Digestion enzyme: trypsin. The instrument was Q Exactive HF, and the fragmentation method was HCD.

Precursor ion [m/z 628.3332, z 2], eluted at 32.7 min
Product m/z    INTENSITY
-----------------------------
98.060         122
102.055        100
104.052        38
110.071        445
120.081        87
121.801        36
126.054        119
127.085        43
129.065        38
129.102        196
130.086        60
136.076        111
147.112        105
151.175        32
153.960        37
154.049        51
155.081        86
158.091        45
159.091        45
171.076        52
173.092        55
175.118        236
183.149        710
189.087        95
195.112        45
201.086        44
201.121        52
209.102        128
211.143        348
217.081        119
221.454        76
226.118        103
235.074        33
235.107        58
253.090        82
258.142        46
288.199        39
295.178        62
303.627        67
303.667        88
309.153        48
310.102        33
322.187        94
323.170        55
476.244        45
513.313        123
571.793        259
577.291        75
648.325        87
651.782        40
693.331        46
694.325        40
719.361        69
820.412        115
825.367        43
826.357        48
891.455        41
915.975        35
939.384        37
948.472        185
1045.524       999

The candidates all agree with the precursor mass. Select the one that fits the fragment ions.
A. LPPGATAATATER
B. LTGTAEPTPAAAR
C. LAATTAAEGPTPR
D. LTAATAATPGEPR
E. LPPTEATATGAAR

Chosen: A (LPPGATAATATER). The matched b and y ions number 11 for A, 2 for B, 2 for C, 2 for D and 5 for E.

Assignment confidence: confident
Annotated peaks: 1045.524 -> y11 | 183.149 -> a2 | 211.143 -> b2 | 571.793 -> y12++ | 175.118 -> y1 | 948.472 -> y10 | 820.412 -> y8 | 226.118 -> internal-PGA | 102.055 -> E immonium | 648.325 -> y6 | 155.081 -> internal-PG | 577.291 -> y5 | 719.361 -> y7 | 173.092 -> internal-AT | 323.170 -> internal-PPGA | 195.112 -> internal-PP | 476.244 -> y4 | 158.091 -> y1-NH3 | 127.085 -> internal-PG-CO | 891.455 -> y9 | 129.065 -> internal-GA